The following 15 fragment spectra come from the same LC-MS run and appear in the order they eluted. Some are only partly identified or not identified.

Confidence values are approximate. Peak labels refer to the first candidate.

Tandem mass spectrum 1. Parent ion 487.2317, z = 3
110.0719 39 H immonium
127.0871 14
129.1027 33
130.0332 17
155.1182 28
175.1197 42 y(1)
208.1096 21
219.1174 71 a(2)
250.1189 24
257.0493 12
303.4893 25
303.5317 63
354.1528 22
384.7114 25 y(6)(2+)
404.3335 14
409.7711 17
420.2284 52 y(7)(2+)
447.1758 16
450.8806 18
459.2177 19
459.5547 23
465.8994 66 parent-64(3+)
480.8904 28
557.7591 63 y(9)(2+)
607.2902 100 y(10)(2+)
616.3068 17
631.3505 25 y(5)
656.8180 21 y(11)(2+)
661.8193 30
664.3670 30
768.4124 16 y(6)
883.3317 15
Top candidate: M[Oxidation]VVC[Carbamidomethyl]DAHDNVKR
Estimated confidence: 99%
Alternative assignments: none in contention

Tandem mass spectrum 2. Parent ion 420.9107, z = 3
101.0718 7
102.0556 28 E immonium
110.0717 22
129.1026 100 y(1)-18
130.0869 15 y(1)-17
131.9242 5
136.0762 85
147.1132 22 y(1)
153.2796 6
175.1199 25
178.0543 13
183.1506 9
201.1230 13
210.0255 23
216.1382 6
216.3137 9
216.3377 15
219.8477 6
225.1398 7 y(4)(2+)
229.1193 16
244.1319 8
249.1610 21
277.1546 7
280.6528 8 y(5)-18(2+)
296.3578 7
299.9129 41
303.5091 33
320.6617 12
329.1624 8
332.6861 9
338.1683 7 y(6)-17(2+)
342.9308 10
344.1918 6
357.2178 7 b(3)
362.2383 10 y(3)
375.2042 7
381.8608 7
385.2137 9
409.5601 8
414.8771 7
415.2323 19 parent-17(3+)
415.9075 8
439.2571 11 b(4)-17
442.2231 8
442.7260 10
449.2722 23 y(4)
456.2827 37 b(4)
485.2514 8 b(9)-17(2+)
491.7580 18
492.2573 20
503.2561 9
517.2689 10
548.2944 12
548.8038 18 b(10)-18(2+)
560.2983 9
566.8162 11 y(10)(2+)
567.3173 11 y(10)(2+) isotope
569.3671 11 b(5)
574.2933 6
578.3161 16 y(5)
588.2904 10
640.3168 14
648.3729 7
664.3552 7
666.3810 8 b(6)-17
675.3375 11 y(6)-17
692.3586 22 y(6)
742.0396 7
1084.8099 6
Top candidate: KVEVLNESSKK
Estimated confidence: 99%
Alternative assignments: none in contention

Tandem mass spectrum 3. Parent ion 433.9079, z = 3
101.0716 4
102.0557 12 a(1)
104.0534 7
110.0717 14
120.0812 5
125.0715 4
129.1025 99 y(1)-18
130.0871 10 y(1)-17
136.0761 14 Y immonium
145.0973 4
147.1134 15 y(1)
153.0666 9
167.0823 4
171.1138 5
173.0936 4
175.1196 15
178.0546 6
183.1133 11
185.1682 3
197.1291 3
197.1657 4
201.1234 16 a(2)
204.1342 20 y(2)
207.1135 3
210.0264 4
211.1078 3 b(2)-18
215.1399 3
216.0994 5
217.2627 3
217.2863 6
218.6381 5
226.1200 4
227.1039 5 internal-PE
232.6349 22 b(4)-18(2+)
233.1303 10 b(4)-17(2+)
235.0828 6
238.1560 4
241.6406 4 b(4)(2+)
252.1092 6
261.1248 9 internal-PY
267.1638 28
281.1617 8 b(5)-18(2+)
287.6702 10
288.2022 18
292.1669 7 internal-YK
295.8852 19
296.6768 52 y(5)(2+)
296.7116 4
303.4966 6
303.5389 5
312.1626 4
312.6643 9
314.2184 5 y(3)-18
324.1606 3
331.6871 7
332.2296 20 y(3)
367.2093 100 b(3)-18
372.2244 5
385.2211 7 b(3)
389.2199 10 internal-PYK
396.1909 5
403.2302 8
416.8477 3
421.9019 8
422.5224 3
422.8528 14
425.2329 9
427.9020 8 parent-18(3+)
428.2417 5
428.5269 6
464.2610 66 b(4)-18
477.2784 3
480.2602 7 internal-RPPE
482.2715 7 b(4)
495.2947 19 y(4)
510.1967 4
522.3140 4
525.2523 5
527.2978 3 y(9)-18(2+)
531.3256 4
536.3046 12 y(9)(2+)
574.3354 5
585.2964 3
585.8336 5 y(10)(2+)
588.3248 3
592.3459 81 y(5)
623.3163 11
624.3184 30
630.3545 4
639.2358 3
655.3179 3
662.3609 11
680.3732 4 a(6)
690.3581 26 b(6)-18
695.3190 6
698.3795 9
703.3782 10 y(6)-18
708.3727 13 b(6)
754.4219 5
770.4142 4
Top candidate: EVRPPEPYKGK
Estimated confidence: 99%
Alternative assignments: none in contention
Probably mixed in: NHEEEMKDLR, 3+, precursor 434.20. Ions: y(1) 175.1196, b(2) 252.1092, y(2) 288.2022, y(3) 403.2302, b(4) 510.1967, y(4) 531.3256, b(5) 639.2358

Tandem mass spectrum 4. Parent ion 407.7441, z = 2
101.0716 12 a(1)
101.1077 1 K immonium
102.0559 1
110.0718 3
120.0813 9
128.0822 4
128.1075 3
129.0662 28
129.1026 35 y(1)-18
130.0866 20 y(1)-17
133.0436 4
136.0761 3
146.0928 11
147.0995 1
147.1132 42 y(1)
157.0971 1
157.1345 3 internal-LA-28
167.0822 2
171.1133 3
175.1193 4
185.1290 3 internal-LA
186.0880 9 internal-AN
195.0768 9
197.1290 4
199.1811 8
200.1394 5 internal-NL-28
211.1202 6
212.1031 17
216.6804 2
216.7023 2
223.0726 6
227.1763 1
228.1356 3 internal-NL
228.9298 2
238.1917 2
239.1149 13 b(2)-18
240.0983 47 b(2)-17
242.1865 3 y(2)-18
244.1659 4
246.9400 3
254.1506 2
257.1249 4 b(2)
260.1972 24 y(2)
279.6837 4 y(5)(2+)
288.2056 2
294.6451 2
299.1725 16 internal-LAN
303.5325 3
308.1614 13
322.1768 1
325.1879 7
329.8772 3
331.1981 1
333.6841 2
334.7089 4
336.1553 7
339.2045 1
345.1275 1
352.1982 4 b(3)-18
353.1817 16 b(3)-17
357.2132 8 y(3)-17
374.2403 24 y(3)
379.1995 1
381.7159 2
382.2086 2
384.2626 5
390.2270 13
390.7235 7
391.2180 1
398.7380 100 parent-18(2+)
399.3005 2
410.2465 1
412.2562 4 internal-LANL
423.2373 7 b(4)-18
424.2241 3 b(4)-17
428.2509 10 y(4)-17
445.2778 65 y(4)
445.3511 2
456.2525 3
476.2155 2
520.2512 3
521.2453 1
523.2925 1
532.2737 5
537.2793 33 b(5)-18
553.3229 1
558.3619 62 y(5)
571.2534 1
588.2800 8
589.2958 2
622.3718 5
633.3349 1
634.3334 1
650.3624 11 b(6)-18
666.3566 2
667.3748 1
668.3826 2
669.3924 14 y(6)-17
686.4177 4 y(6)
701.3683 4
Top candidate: QQLANLK
Estimated confidence: 98%
Alternative assignments: none in contention

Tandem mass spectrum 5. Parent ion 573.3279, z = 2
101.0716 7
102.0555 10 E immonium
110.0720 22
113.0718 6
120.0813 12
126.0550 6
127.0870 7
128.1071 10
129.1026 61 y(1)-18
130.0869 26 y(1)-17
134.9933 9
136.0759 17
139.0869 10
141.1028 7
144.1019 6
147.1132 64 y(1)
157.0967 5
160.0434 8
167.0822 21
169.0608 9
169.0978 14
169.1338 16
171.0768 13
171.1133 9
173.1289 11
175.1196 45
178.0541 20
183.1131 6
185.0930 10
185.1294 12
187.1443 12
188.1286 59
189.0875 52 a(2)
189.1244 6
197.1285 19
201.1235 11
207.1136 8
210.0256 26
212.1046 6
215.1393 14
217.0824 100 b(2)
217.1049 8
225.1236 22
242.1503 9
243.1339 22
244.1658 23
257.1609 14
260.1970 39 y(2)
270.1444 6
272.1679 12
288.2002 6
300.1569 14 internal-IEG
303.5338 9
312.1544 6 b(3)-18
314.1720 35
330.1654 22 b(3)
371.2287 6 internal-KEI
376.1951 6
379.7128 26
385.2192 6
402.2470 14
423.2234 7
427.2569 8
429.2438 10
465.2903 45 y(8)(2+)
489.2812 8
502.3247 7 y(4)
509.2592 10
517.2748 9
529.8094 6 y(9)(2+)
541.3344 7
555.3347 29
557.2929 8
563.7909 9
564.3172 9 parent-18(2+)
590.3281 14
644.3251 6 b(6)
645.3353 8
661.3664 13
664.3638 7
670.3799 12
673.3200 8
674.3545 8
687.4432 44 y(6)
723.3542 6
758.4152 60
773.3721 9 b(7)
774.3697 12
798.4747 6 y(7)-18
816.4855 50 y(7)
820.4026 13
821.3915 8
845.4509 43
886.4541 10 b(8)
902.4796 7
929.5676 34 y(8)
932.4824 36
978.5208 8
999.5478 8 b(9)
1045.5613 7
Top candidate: SEIEGKEILK
Estimated confidence: 99%
Alternative assignments: none in contention

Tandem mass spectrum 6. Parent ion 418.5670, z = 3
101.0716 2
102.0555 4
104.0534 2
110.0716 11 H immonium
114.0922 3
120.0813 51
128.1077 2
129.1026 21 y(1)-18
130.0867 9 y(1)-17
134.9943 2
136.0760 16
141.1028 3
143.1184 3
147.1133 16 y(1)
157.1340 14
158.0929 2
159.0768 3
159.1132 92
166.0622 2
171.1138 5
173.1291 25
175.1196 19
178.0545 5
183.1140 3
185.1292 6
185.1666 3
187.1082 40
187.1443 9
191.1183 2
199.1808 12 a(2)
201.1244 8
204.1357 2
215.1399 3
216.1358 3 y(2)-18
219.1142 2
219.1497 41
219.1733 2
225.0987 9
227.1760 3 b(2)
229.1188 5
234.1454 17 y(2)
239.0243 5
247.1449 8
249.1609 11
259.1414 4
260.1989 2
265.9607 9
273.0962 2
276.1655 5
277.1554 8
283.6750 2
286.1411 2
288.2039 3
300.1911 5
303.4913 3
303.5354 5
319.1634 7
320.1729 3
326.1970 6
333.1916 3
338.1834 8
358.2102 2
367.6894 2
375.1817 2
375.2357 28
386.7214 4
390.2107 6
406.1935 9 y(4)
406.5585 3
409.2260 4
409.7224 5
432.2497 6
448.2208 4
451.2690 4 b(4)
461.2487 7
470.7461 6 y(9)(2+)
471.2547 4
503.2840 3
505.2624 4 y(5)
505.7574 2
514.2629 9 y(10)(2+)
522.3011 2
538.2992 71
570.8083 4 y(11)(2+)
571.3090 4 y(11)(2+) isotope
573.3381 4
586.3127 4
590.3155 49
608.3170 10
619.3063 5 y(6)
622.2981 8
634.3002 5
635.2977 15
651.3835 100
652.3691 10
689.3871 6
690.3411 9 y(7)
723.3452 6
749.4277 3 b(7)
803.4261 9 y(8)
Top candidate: LLSHLANVGDSK
Estimated confidence: 90%
Alternative assignments: none in contention

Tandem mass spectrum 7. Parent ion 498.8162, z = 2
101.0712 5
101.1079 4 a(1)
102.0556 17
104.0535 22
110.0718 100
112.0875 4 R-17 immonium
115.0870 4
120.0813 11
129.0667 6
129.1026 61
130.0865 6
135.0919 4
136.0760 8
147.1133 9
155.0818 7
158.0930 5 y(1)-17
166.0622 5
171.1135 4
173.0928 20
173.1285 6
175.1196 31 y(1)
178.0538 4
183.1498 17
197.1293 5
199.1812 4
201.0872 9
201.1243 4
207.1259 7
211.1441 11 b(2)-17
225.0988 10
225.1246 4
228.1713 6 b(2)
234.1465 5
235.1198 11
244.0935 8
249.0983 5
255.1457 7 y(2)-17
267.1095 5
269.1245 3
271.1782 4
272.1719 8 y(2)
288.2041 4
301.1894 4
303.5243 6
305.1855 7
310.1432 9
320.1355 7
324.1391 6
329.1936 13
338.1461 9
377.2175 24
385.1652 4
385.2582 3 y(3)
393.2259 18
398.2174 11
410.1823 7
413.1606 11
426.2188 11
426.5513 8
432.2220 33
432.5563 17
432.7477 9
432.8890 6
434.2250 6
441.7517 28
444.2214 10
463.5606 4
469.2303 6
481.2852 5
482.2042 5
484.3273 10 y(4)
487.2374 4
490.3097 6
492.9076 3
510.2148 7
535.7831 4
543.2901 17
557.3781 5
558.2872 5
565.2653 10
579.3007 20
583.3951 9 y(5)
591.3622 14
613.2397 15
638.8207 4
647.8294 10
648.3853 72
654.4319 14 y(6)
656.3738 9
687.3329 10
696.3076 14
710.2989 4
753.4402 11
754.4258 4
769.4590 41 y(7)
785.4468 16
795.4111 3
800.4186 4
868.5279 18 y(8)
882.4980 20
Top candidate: KVDAVVIPR
Estimated confidence: 99%
Alternative assignments: none in contention

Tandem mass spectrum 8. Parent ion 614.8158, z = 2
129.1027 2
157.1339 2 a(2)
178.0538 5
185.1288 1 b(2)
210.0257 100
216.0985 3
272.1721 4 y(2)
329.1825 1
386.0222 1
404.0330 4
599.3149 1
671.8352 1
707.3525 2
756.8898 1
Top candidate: ALDEATQIDPR
Estimated confidence: 60%
Alternative assignments: none in contention

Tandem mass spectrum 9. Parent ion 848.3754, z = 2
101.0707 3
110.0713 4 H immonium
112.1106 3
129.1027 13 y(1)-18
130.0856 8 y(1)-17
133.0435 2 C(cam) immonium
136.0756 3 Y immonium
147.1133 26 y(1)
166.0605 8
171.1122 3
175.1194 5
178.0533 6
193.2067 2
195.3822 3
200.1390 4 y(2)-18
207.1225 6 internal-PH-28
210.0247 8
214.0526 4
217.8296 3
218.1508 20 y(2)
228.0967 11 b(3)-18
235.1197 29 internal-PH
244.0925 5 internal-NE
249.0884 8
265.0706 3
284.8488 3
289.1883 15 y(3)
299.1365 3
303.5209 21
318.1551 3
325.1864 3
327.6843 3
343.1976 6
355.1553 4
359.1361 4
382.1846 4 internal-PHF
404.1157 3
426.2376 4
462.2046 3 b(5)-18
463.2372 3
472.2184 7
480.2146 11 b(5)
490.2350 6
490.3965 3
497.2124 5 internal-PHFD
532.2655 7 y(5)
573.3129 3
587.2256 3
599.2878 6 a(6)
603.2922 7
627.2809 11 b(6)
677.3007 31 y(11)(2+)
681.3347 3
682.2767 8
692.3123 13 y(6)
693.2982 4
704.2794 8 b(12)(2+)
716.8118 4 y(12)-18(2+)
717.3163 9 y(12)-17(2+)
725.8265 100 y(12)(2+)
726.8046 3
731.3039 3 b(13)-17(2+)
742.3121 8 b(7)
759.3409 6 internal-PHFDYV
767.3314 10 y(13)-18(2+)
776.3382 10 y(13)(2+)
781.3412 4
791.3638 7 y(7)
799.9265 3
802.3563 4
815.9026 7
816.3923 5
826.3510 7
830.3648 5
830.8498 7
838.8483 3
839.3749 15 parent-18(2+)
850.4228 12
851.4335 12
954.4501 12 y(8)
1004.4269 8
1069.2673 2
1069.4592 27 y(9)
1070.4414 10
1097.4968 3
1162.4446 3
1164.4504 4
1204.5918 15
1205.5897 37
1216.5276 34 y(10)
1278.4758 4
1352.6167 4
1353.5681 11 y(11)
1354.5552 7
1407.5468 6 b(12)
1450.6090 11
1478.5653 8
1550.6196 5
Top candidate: GSTPHFDYVC[Carbamidomethyl]NEAAK
Estimated confidence: 99%
Alternative assignments: none in contention

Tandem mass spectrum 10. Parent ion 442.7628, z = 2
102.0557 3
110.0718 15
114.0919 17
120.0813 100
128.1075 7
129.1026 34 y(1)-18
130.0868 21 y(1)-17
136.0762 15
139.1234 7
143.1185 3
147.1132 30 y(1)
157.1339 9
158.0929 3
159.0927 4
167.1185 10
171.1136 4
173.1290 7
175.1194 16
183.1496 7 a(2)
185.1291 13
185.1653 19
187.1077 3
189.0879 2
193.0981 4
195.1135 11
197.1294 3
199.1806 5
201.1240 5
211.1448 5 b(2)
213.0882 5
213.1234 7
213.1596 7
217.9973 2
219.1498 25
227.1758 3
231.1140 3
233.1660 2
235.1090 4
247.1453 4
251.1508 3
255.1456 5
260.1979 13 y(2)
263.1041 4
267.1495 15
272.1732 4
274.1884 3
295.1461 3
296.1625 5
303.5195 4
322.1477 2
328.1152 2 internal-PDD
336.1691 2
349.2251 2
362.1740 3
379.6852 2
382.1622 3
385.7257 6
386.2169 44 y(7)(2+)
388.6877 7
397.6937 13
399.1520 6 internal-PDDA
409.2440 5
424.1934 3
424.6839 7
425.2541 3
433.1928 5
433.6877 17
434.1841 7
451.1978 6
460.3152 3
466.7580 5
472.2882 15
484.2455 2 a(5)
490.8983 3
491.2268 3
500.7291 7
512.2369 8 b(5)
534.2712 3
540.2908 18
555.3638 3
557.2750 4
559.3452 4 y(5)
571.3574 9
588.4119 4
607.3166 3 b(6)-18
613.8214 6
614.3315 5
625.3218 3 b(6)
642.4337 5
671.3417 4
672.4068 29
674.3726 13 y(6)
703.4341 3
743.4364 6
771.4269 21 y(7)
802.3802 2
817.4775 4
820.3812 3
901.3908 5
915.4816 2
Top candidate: LPDDAILK
Estimated confidence: 90%
Alternative assignments: none in contention

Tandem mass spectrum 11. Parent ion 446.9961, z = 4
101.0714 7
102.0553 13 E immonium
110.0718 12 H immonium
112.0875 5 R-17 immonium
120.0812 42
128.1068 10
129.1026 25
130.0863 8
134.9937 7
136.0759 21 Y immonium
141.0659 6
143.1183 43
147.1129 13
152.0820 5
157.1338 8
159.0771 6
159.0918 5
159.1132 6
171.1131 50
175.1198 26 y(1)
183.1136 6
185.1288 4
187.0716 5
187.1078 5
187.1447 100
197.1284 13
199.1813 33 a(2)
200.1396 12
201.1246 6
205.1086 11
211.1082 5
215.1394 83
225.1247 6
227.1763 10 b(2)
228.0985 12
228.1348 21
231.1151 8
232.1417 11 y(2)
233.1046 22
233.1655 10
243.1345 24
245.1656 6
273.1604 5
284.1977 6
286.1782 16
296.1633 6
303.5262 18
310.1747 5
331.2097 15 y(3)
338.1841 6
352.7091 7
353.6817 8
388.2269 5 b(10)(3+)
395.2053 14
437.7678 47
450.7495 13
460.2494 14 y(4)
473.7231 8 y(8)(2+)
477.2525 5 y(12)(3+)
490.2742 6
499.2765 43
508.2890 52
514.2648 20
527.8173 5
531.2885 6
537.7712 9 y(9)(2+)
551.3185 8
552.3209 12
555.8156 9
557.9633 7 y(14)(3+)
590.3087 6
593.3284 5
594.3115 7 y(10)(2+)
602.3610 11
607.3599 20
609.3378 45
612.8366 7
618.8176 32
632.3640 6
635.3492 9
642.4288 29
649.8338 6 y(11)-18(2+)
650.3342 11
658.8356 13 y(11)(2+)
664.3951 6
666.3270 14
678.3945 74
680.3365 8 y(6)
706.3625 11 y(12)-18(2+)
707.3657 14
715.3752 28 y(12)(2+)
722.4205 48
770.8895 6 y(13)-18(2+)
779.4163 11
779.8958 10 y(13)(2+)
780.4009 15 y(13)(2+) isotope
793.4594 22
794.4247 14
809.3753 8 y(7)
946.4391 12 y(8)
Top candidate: ILELELKHEGYEVGR
Estimated confidence: 99%
Alternative assignments: none in contention

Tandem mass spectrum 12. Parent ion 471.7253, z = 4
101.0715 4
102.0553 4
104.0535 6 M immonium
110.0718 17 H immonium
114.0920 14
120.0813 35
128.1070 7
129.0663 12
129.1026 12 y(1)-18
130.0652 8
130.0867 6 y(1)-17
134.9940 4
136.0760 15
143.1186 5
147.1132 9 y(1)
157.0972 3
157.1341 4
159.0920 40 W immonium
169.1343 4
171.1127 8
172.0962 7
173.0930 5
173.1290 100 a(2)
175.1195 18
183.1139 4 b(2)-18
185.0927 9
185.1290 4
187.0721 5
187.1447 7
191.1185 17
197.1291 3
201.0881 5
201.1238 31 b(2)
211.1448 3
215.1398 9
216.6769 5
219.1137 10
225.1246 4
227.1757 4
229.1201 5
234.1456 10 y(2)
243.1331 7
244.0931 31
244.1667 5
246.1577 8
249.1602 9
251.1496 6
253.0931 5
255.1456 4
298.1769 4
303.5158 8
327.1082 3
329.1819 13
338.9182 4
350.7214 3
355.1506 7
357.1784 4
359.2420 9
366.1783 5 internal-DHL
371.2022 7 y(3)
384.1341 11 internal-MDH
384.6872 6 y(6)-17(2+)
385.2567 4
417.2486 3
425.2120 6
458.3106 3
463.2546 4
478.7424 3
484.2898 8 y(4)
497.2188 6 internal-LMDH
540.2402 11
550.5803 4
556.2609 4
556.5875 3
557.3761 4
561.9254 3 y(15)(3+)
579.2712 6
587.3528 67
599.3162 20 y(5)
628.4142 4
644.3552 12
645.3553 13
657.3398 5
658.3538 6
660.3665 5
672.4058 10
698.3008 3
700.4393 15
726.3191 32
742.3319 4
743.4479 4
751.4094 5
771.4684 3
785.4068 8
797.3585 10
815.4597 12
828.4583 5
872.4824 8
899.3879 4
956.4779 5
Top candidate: SLMDHLGSGSNWDLHSK
Estimated confidence: 90%
Alternative assignments: none in contention

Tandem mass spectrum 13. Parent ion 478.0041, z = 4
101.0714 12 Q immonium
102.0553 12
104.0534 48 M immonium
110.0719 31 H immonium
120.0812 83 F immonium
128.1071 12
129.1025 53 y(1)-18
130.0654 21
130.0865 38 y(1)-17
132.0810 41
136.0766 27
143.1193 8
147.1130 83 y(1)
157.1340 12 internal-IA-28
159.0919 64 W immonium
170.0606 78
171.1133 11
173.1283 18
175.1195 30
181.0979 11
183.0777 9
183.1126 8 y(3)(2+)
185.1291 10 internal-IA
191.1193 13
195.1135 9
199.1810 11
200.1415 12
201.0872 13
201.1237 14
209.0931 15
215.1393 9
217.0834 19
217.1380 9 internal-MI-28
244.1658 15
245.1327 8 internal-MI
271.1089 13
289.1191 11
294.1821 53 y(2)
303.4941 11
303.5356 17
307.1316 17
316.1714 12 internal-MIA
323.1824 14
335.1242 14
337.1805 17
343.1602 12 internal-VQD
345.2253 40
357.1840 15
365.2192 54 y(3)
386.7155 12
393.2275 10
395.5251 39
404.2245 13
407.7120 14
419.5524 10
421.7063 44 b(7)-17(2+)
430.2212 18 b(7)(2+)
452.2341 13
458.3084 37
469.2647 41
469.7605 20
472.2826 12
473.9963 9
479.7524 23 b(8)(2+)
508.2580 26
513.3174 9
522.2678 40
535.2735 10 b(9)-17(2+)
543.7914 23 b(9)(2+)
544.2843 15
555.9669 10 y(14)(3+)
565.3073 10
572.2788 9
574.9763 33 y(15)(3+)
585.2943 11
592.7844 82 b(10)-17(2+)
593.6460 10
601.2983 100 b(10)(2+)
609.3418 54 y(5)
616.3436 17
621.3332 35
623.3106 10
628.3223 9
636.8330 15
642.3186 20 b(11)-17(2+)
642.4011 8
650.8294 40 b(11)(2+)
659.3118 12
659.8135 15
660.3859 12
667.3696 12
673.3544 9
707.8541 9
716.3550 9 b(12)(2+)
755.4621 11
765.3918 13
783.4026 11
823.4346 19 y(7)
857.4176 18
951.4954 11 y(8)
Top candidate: WGPRPQHVQDVMIAFK
Estimated confidence: 99%
Alternative assignments: none in contention

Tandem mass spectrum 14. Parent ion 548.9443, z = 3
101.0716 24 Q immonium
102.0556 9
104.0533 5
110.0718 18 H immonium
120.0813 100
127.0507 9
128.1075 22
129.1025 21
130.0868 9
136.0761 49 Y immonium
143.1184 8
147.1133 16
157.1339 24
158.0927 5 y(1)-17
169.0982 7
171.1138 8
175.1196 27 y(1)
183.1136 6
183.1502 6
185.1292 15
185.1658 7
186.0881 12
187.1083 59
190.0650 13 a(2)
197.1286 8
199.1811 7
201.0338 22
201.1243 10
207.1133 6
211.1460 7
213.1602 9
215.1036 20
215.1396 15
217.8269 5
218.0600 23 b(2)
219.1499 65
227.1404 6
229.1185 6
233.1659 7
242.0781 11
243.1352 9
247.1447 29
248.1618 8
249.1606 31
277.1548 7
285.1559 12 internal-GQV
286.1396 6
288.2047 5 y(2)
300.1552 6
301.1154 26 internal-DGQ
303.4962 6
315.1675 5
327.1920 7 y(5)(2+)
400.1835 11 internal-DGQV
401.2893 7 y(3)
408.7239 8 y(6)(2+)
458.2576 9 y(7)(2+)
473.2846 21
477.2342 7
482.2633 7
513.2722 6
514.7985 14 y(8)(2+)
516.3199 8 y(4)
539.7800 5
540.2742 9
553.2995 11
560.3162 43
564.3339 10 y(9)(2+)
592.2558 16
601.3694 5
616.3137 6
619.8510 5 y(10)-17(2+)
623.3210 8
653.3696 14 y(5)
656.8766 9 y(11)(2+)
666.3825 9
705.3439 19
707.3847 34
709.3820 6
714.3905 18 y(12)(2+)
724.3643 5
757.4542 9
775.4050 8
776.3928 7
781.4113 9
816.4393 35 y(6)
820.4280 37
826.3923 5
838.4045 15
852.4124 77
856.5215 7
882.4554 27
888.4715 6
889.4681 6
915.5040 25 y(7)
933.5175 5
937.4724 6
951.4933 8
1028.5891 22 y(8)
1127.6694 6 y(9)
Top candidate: GC[Carbamidomethyl]DGQVLVYHDLIR
Estimated confidence: 99%
Alternative assignments: none in contention

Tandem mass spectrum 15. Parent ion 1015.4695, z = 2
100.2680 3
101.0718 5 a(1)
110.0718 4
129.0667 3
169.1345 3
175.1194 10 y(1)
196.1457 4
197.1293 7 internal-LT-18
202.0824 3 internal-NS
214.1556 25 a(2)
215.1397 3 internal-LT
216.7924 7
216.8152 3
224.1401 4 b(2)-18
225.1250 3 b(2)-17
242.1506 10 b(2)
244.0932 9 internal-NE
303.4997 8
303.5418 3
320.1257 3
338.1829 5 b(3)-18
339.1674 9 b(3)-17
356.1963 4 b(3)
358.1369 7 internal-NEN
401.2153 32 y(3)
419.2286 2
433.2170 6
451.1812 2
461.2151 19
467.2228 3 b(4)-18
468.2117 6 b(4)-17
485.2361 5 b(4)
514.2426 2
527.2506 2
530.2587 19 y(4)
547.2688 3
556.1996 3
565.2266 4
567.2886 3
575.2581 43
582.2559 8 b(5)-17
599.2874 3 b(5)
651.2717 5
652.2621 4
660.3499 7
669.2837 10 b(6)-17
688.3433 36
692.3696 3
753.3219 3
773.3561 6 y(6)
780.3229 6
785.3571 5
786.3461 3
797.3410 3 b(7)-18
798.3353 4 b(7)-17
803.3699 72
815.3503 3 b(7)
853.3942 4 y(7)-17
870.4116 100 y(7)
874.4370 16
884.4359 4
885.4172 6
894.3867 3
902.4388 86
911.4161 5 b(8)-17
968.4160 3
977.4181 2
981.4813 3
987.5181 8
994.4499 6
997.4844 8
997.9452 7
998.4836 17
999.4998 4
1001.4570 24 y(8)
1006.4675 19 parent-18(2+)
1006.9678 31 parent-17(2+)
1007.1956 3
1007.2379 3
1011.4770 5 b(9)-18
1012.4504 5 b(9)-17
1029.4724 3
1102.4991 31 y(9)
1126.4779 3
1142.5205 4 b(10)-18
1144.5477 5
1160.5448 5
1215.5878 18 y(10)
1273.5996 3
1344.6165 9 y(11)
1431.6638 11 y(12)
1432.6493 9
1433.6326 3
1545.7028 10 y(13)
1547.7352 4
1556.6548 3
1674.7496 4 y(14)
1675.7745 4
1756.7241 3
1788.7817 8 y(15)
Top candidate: QINENSELTMPGWEPER
Estimated confidence: 99%
Alternative assignments: none in contention

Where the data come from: Sample from Cohnella sp. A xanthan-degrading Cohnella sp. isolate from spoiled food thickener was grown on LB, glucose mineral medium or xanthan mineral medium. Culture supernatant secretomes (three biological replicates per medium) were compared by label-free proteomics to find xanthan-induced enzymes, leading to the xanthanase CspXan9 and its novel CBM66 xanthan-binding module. Conditions of this sample: strain: 56 VKM B-36720; genome: JAZDQE000000000; material: culture supernatant (secretome); extract: in-gel tryptic digest. The enzyme used for digestion was trypsin. The measurements used Q Exactive HF as the mass spectrometer and HCD for fragmentation.